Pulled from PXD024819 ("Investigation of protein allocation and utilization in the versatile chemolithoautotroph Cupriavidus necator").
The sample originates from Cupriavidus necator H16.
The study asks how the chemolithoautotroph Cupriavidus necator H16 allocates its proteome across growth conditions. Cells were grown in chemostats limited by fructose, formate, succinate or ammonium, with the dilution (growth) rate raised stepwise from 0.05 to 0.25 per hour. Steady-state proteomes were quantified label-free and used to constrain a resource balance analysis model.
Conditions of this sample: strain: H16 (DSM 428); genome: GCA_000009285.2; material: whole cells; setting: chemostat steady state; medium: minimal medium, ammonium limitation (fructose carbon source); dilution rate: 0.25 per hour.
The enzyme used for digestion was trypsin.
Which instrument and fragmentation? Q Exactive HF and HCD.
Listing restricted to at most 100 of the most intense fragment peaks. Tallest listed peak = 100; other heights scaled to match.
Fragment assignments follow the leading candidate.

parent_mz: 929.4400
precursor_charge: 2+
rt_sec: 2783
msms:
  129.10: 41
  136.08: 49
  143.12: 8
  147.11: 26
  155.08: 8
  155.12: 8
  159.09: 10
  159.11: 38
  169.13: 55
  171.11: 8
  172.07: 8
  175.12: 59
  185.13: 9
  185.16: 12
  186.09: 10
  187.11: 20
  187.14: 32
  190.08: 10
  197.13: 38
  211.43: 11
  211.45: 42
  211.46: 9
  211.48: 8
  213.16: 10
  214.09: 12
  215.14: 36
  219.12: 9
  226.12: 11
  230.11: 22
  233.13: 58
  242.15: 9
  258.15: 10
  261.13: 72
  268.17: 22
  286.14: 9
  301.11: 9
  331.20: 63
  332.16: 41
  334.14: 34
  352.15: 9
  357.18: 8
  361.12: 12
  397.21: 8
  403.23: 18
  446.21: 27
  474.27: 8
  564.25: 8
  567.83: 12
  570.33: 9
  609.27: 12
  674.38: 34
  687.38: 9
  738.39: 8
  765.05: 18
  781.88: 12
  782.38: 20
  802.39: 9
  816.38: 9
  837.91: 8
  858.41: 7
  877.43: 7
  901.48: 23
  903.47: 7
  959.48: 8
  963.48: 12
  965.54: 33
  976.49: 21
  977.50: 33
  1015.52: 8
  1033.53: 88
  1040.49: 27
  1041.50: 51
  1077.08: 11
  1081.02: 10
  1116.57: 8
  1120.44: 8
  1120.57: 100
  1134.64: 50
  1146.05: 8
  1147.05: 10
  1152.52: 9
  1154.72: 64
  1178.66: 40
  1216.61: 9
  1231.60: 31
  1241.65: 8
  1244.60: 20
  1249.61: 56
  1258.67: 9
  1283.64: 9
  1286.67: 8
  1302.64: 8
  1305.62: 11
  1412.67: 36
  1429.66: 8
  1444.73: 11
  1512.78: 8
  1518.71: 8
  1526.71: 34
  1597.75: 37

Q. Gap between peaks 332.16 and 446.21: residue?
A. The interval measures 114.05 and matches asparagine (N), residue mass 114.04.

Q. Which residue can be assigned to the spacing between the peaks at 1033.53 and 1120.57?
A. A residue mass of 87.03, that of serine (S), matches the observed gap of 87.04.

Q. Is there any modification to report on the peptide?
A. Yes, it carries oxidation on M1.

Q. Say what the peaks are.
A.
y1 +R	175.12
y3 +VE	403.23
y6 +ATV	674.38
y9 +PFD	1033.53
y10 +S	1120.57
y11 +E	1249.61
y12 +Y	1412.67
y13 +N	1526.71
y14 +A	1597.75
b2 +M(+15.99)L	261.13
b3 +A	332.16
b4 +N	446.21
b5 +Y	609.27
y9-H2O	1015.52
y11-H2O	1231.60
b2-CH4SO	197.13
b3-CH4SO	268.17
a2	233.13
int. FDA	334.14
immonium Y	136.08

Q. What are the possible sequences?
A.
1. M(+15.99)LANYESPFDATVVER	firm

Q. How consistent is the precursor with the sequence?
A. Error in ppm: +2.1 (calculated m/z 929.4380).

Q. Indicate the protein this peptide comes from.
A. Glutamyl-tRNA(Gln) amidotransferase subunit A (gatA, Q0KFF8), residues 96 to 111.

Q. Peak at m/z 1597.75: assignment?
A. The peak at m/z 1597.75 is assigned to y14, which represents the last 14 residues (ANYESPFDATVVER), charge 1+.

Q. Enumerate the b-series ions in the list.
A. b2, b3, b4 and b5.